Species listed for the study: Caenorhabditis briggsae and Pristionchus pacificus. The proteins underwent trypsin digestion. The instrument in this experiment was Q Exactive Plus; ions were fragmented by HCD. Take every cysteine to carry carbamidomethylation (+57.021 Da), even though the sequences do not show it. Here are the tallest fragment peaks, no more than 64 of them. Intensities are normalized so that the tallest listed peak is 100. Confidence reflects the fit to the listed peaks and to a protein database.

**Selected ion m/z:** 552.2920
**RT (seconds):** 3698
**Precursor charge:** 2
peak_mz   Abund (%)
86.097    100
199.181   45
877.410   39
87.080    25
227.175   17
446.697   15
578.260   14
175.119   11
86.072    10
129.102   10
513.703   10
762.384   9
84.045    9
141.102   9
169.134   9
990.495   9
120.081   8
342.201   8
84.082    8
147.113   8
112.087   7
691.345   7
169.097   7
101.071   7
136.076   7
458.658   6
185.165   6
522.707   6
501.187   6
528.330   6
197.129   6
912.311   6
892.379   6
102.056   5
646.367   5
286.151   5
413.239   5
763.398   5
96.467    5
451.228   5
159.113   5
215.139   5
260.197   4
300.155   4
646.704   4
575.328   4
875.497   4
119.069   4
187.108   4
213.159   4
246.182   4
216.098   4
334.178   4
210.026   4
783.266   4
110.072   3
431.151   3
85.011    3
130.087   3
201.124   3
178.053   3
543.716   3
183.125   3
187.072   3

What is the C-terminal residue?
Residue: lysine (K).

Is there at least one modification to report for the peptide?
None to report.

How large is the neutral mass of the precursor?
M = (m/z − 1.00728) × 2 = 1102.569 Da.

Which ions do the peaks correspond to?
86.097 is imm L/I, 199.181 is a_2, 877.410 is y_8, 227.175 is b_2, 578.260 is y_5, 129.102 is y_1-H2O, 762.384 is y_7, 990.495 is y_9, 342.201 is b_3, 84.082 is imm K-NH3, 147.113 is y_1, 691.345 is y_6, 413.239 is b_4, 300.155 is int(LDA), 246.182 is y_2, 130.087 is y_1-NH3, 187.072 is int(DA)

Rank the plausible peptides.
ILDAIGCDVK [0.99]

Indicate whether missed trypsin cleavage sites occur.
Zero.

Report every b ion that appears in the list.
b2, b3 and b4.